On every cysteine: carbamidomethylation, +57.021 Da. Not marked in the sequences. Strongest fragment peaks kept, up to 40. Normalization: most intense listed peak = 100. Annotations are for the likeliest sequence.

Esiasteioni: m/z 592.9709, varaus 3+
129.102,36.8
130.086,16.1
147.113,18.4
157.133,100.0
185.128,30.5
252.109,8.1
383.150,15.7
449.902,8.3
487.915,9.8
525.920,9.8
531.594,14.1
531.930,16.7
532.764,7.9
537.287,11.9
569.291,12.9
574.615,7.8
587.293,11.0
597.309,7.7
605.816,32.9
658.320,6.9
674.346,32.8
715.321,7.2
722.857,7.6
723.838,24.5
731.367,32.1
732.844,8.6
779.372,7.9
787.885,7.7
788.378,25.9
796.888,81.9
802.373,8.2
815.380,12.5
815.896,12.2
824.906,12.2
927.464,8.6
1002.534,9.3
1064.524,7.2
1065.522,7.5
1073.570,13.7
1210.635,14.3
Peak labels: 147.113 = y1, 1002.534 = y8, 1073.570 = y9, 537.287 = y9++, 1210.635 = y10, 605.816 = y10++, 674.346 = y11++, 731.367 = y12++, 487.915 = y12+++, 796.888 = y13++, 531.594 = y13+++, 569.291 = y14+++, 185.128 = b2, 815.896 = b14++, 129.102 = y1-H2O, 130.086 = y1-NH3, 597.309 = y10-NH3++, 722.857 = y12-NH3++, 787.885 = y13-H2O++, 788.378 = y13-NH3++, 157.133 = a2, 587.293 = prec-NH3+++, 252.109 = int NH, 383.150 = int MNH, 531.930 = y13+++ M+1
Putative peptide: AIMNHHANAEREQKK (99%)
Chemical formula: C73H121N27O23S | Calculated monoisotopic mass: 1775.8849 Da | Error: +3.3 ppm | Matched intensity: 80% | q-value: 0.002 | Residues whose order the peaks leave open: N8-K14

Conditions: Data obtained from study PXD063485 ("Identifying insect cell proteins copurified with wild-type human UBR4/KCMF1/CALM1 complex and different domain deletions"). Sample organism: Trichoplusia ni. Sample conditions: strain: High Five cells; material: purified recombinant human UBR4/KCMF1/CALM1 complex with copurified insect proteins; extract: HisTrap affinity and size-exclusion purification. Enzyme: trypsin. The instrument in this experiment was Orbitrap Exploris 480; ions were fragmented by HCD.